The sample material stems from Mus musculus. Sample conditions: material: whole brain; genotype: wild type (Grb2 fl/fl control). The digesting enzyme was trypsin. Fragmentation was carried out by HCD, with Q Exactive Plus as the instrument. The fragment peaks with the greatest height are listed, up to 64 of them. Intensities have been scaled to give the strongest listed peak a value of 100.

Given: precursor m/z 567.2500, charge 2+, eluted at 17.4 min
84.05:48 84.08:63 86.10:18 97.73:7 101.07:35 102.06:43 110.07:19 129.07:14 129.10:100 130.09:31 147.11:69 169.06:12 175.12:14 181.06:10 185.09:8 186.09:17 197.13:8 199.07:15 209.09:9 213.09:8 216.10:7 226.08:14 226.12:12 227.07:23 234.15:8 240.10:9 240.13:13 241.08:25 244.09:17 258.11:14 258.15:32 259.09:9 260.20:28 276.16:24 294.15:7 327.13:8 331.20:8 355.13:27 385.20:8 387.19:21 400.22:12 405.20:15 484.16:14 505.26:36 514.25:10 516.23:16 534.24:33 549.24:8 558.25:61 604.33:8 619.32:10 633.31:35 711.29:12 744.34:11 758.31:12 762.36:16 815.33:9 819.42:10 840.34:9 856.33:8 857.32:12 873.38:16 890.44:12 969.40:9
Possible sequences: {"QDQEVEEEK": 0.99}
Modifications: none
Elemental formula: C45H72N12O22
Precursor error: -2.6 ppm
Backbone bonds with an ion: 7 of 8
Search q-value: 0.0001
Protein match: Tubulin-specific chaperone C (Tbcc, Q8VCN9)
Neutral mass: 1132.485 Da
Ion assignments: 147.11 (y(1)); 276.16 (y(2)); 405.20 (y(3)); 534.24 (y(4)); 633.31 (y(5)); 762.36 (y(6)); 244.09 (b(2)); 129.10 (y(1)-18); 130.09 (y(1)-17); 258.15 (y(2)-18); 387.19 (y(3)-18); 516.23 (y(4)-18); 744.34 (y(6)-18); 873.38 (y(7)-17); 226.08 (b(2)-18); 227.07 (b(2)-17); 355.13 (b(3)-17); 484.16 (b(4)-17); 711.29 (b(6)-18); 840.34 (b(7)-18); 101.07 (a(1)); 216.10 (a(2)); 558.25 (prec-18^2+); 240.10 (int QE-18); 241.08 (int EE-18); 258.11 (int QE); 259.09 (int EE); 84.05 (Imm-E-18); 84.08 (Imm-K-17); 102.06 (Imm-E)